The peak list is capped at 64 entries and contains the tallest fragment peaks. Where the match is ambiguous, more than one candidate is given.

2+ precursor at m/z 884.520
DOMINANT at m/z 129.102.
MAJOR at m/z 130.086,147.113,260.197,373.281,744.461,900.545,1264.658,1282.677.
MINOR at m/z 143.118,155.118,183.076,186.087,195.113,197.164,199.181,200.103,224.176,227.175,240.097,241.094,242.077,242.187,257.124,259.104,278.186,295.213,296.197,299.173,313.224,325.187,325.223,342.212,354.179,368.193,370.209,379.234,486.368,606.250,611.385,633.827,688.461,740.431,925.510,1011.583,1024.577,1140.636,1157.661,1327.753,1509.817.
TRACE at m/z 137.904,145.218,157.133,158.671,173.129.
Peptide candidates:
  KLAQGIEQGVGNSILIK (confidence 0.99)
Modifications: none; Formula: C78H138N22O24; Theoretical neutral mass: 1767.0254 Da; Cleavages seen: 12 of 16; Source protein: Enolase (eno, A0A0B6AWN1); Residues: 324-340; Stretches of unproven order: K1-L2, G5-I6, G11-S13
Marked peaks: [(129.102, "y1-H2O"), (130.086, "y1-NH3"), (147.113, "y1"), (186.087, "int(QG)"), (199.181, "int(IL-CO)"), (200.103, "int(AQ)"), (224.176, "b2-H2O"), (227.175, "int(IL)"), (241.094, "int(GNS-H2O)"), (242.187, "b2"), (257.124, "int(AQG)"), (259.104, "int(GNS)"), (260.197, "y2"), (295.213, "b3-H2O"), (296.197, "b3-NH3"), (299.173, "int(QGI)"), (313.224, "b3"), (370.209, "int(LAQG)"), (373.281, "y3"), (486.368, "y4"), (611.385, "b6"), (740.431, "b7"), (744.461, "y7"), (900.545, "y9"), (925.510, "b9"), (1011.583, "y10-NH3"), (1024.577, "b10"), (1140.636, "y11-NH3"), (1157.661, "y11"), (1264.658, "b13-H2O"), (1282.677, "b13"), (1327.753, "y13"), (1509.817, "y15-NH3")]

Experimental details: The analysed material came from Priestia megaterium NBRC 15308 = ATCC 14581. Recorded for this sample: strain: NBRC 15308 (ATCC 14581). Protein cleavage by trypsin. The measurements were made on Q Exactive.